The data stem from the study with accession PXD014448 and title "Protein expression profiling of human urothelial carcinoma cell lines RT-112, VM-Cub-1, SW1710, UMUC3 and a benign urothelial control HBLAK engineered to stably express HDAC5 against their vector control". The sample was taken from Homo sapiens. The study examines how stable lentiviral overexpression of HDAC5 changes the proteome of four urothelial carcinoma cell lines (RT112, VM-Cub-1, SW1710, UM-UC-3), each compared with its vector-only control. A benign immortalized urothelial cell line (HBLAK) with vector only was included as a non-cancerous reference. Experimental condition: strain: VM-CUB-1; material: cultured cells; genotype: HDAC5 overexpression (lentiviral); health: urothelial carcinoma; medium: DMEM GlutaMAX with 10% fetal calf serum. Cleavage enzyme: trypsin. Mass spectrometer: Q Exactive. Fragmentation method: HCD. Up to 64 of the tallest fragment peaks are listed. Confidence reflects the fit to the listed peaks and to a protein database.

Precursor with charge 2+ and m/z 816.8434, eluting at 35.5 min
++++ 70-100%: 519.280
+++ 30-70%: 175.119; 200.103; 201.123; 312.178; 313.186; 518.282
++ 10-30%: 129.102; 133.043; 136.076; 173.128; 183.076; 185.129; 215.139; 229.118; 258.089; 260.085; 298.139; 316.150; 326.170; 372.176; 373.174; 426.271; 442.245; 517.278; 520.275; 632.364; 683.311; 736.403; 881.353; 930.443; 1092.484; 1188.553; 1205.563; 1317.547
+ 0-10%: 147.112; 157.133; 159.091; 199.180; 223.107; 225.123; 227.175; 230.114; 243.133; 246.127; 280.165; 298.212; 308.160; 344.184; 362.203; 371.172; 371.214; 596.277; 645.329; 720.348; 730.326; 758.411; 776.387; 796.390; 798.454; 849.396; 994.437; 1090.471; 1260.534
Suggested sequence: DLSYC(+57.02)LSGM(+15.99)YDHR
Certainty: 99%
PTMs: carbamidomethylation on C5 and oxidation on M9
Intensity explained: 24%
Bonds covered: 6 of 12
From protein: Heterogeneous nuclear ribonucleoprotein F (HNRNPF, P52597)
Protein's organism: Homo sapiens
Order taken from the database: D1-L2, Y4-C5, S7-D11
Assignments: 133.043 [imm C(cam)] | 136.076 [imm Y] | 175.119 [y1] | 201.123 [a2] | 229.118 [b2] | 298.139 [b3-H2O] | 312.178 [y2] | 316.150 [b3] | 730.326 [y6-CH4SO] | 881.353 [y7] | 930.443 [y8-CH4SO] | 994.437 [y8] | 1090.471 [y9-CH4SO]